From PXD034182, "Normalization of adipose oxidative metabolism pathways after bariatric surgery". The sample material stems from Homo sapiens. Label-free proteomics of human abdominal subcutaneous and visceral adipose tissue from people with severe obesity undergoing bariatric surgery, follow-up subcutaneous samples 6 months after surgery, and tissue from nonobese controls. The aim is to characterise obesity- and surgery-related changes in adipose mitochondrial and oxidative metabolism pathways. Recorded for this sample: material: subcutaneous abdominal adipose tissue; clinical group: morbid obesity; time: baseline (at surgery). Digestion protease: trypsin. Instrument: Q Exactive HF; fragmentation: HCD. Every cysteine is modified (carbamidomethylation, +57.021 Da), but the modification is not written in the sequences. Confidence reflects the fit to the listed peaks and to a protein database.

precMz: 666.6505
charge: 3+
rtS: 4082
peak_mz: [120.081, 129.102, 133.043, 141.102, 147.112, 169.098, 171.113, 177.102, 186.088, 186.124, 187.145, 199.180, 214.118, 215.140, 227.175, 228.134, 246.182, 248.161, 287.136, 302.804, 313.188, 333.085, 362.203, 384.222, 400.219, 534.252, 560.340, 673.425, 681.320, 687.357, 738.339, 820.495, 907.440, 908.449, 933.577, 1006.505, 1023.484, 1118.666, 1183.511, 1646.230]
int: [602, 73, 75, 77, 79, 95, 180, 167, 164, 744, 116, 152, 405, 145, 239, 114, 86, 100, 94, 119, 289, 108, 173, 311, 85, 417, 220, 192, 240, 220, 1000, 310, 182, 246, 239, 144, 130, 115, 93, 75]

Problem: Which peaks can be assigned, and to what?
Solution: y1 (147.112); y2 (248.161); y3 (362.203); y5 (534.252); y6 (681.320); y7 (738.339); y9 (908.449); y10 (1023.484); y11 (1183.511); b2 (214.118); b3 (313.188); b4 (384.222); y1-H2O (129.102); a2 (186.124); VA internal (171.113); GAG internal (186.088); AVG internal (228.134); CDG internal (333.085); immonium F (120.081); immonium C(cam) (133.043)

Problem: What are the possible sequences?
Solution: NVVAVGAGFCDGLGFGDNTK, 99%
Probable co-eluting peptide: LTGQLFLGGSIVK/2 at m/z 666.90, with b2 (215.140); y2 (246.182); b4 (400.219); y6 (560.340); y7 (673.425); y8 (820.495); y9 (933.577)